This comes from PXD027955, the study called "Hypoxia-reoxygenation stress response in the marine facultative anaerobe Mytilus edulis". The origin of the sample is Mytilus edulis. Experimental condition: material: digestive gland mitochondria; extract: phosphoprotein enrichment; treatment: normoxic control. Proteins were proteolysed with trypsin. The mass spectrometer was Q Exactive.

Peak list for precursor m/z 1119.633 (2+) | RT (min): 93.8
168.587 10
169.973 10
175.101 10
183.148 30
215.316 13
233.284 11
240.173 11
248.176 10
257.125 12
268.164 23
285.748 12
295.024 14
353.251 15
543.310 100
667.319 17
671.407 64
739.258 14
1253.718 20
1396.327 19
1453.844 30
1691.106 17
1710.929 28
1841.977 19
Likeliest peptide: LGPIFEQSLVQQQVKPALDK (prob. 0.90)
Modifications: none; Explained intensity: 57%; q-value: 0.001; Species: Mytilus edulis; Neutral mass: 2237.251 Da
Assignments:
168.587 10 ?
169.973 10 ?
175.101 10 ?
183.148 30 ?
215.316 13 ?
233.284 11 ?
240.173 11 a3
248.176 10 ?
257.125 12 internal QQ
268.164 23 b3
285.748 12 ?
295.024 14 ?
353.251 15 ?
543.310 100 y5
667.319 17 ?
671.407 64 y6
739.258 14 ?
1253.718 20 y11
1396.327 19 ?
1453.844 30 y13
1691.106 17 ?
1710.929 28 y15
1841.977 19 ?